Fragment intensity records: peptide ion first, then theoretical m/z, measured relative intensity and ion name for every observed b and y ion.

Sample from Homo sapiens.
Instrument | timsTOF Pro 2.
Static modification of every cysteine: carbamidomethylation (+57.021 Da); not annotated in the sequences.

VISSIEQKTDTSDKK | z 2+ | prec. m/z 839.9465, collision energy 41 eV
picco 275.208: 81 (y2)
picco 300.192: 79 (b3)
picco 477.267: 49 (y4)
picco 578.314: 64 (y5)
picco 629.350: 40 (b6)
picco 693.341: 39 (y6)
picco 757.409: 50 (b7)
picco 794.389: 100 (y7)
picco 885.504: 52 (b8)
picco 922.484: 10 (y8)
picco 986.552: 65 (b9)
picco 1050.543: 60 (y9)
picco 1101.579: 59 (b10)
picco 1179.585: 64 (y10)
picco 1289.658: 74 (b12)
picco 1466.733: 45 (y13)
picco 1532.780: 30 (b14)

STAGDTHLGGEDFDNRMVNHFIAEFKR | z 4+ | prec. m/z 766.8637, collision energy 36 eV
picco 450.282: 97 (y3)
picco 524.290: 77 (y8^2)
picco 579.325: 66 (y4)
picco 650.362: 80 (y5)
picco 670.279: 39 (b7)
picco 763.446: 86 (y6)
picco 783.363: 49 (b8)
picco 831.438: 93 (y13^2)
picco 840.385: 39 (b9)
picco 910.515: 48 (y7)
picco 952.416: 100 (b18^2)
picco 962.486: 46 (y15^2)
picco 1009.437: 61 (b19^2)
picco 1026.449: 41 (b11)
picco 1077.967: 66 (b20^2)
picco 1141.476: 82 (b12)
picco 1308.083: 51 (b24^2)
picco 1403.571: 40 (b14)

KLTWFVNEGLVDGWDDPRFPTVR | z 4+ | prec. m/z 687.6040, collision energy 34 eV
picco 343.234: 64 (b3)
picco 436.759: 100 (y7^2)
picco 472.288: 33 (y4)
picco 494.272: 42 (y8^2)
picco 509.771: 33 (b8^2)
picco 529.313: 20 (b4)
picco 538.282: 36 (b9^2)
picco 551.786: 39 (y9^2)
picco 594.824: 40 (b10^2)
picco 619.356: 18 (y5)
picco 644.825: 25 (y10^2)
picco 673.336: 45 (y11^2)
picco 676.382: 19 (b5)
picco 730.849: 73 (y12^2)
picco 775.450: 22 (b6)
picco 775.457: 4 (y6)
picco 780.384: 32 (y13^2)
picco 823.422: 29 (b14^2)
picco 836.926: 53 (y14^2)
picco 865.436: 38 (y15^2)
picco 872.510: 4 (y7)
picco 889.493: 34 (b7)
picco 929.958: 12 (y16^2)
picco 986.976: 31 (b17^2)
picco 986.979: 29 (y17^2)
picco 1018.536: 20 (b8)
picco 1075.557: 33 (b9)
picco 1188.641: 33 (b10)

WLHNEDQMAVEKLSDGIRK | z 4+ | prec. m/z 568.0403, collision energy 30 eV
picco 300.171: 18 (b2)
picco 303.214: 16 (y2)
picco 394.735: 31 (y7^2)
picco 398.175: 30 (b6^2)
picco 437.230: 14 (b3)
picco 458.782: 29 (y8^2)
picco 462.204: 38 (b7^2)
picco 473.319: 33 (y4)
picco 523.304: 24 (y9^2)
picco 527.724: 30 (b8^2)
picco 551.273: 15 (b4)
picco 563.243: 26 (b9^2)
picco 572.838: 32 (y10^2)
picco 588.346: 19 (y5)
picco 608.356: 100 (y11^2)
picco 673.877: 62 (y12^2)
picco 675.378: 74 (y6)
picco 680.315: 14 (b5)
picco 737.906: 23 (y13^2)
picco 788.462: 68 (y7)
picco 795.342: 45 (b6)
picco 795.419: 27 (y14^2)
picco 859.941: 20 (y15^2)
picco 916.557: 18 (y8)
picco 916.962: 16 (y16^2)
picco 923.401: 45 (b7)
picco 927.428: 13 (b16^2)
picco 1045.600: 33 (y9)
picco 1054.441: 15 (b8)
picco 1125.478: 18 (b9)

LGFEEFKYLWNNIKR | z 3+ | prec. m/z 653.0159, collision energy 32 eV
picco 416.298: 64 (y3)
picco 507.750: 79 (b8^2)
picco 530.341: 42 (y4)
picco 553.809: 67 (y8^2)
picco 576.266: 50 (b5)
picco 617.856: 79 (y9^2)
picco 644.384: 51 (y5)
picco 691.391: 75 (y10^2)
picco 723.335: 42 (b6)
picco 755.912: 100 (y11^2)
picco 820.433: 62 (y12^2)
picco 830.463: 88 (y6)
picco 851.430: 8 (b7)
picco 893.967: 74 (y13^2)
picco 922.478: 98 (y14^2)
picco 943.547: 27 (y7)
picco 1014.493: 83 (b8)
picco 1106.611: 56 (y8)
picco 1127.577: 55 (b9)
picco 1234.705: 39 (y9)
picco 1313.656: 17 (b10)
picco 1427.699: 32 (b11)